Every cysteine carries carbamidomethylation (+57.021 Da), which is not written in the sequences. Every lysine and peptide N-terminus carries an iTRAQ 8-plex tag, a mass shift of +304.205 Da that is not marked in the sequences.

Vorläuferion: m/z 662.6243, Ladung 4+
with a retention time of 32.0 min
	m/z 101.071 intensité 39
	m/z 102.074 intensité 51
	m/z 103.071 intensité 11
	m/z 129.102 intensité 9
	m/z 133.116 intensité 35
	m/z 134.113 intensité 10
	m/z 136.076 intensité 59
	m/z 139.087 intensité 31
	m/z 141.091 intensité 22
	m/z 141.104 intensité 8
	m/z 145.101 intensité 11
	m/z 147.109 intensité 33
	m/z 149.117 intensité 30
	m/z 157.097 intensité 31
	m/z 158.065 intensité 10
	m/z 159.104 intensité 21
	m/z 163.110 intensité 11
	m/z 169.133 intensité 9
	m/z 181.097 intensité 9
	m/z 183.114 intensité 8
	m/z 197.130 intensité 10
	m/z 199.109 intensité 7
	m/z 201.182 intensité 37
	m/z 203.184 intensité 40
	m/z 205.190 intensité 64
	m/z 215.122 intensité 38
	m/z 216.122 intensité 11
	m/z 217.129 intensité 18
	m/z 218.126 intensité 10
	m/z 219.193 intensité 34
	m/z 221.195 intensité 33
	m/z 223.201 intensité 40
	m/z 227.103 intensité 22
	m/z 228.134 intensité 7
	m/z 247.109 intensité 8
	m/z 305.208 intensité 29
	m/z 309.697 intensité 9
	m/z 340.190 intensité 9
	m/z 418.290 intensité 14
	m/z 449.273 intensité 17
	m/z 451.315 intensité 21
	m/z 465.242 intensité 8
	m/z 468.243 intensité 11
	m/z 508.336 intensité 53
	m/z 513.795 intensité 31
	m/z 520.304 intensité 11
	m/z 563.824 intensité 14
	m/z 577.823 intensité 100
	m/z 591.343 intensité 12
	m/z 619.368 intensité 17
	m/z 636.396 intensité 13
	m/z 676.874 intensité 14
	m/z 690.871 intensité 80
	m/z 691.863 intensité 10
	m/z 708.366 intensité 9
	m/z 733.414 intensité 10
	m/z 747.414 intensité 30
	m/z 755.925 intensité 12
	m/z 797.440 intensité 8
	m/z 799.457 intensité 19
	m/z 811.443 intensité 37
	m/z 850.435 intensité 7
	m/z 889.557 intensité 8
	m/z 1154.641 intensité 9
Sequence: CKEQPELQVQYQGK
Estimated confidence: 90%
Not ruled out: -
PTMs: only the fixed ones | Formula: C95[13C]21H191N30[15N]3O34S | Mass error: +4.3 ppm | Cleavages seen: 11 of 13 | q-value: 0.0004 | Residues whose order the peaks leave open: P5-E6, V9-Q10
Peak assignments:
* 577.823 = b4++
* 690.871 = b6++
* 136.076 = Imm-Y
* 508.336 = y2
* 101.071 = Imm-Q
* 811.443 = b8++
* 513.795 = b3++
* 747.414 = b7++
* 451.315 = y1
* 799.457 = y4
* 449.273 = b2++
* 619.368 = y3-NH3
* 636.396 = y3
* 468.243 = int. QPEL
* 1154.641 = b4
* 465.242 = b1

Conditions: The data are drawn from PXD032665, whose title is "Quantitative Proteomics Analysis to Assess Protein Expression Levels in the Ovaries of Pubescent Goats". The sample analysed here came from Capra hircus. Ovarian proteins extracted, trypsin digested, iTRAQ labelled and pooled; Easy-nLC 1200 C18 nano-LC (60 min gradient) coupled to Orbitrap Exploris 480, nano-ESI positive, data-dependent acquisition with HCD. Conditions of this sample: strain: Anhui white goat; material: ovary; itraq mix: prepubertal and pubertal ovaries. Enzymatic digestion was performed using trypsin.